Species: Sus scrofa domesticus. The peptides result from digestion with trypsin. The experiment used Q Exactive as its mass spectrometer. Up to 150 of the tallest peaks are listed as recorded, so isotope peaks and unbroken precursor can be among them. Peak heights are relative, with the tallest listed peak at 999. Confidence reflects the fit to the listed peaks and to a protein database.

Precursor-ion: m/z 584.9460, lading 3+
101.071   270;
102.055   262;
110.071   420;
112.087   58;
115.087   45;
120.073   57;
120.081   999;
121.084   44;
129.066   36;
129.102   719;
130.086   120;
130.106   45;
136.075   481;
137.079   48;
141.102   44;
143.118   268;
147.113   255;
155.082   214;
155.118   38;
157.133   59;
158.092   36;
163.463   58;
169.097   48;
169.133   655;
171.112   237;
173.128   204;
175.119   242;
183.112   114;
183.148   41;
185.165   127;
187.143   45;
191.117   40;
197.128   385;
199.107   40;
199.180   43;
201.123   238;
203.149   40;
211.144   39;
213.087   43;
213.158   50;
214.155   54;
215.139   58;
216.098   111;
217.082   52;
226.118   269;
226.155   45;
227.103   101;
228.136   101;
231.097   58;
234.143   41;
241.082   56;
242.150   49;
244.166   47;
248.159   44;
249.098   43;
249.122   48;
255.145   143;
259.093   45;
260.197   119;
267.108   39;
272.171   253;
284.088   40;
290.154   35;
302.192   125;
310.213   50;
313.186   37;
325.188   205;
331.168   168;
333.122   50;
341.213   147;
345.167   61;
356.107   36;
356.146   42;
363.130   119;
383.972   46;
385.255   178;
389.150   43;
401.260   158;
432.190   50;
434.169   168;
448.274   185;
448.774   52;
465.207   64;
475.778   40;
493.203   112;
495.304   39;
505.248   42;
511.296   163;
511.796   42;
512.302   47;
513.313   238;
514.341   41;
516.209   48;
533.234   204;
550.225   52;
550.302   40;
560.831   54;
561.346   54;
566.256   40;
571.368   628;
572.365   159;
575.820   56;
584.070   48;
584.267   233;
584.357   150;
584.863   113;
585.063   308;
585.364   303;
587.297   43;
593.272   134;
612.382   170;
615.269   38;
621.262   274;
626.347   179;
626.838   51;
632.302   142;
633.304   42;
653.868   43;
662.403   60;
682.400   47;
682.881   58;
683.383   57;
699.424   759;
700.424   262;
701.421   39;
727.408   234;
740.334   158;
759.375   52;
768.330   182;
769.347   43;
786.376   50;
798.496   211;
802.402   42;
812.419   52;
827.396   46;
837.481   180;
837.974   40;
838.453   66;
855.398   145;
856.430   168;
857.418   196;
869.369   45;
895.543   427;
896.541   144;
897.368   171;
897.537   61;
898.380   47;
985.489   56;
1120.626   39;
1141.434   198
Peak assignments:
ion	m/z
imm Q	101.071
imm E	102.055
imm R-NH3	112.087
imm F	120.081
imm F isotope	121.084
y1-NH3	158.092
y1	175.119
y2-NH3	255.145
b4-NH3++	267.108
y2	272.171
y3	385.255
y4-H2O	495.304
y4	513.313
b4	550.225
a5	593.272
y5	612.382
b5	621.262
y6	727.408
a6	740.334
b6	768.330
b7	897.368
y8	985.489
b9	1141.434
Best hit: M[+31.9898]RETAFEEDVQLPR
Reliability: 80%
Precursor neutral mass: 1751.816 Da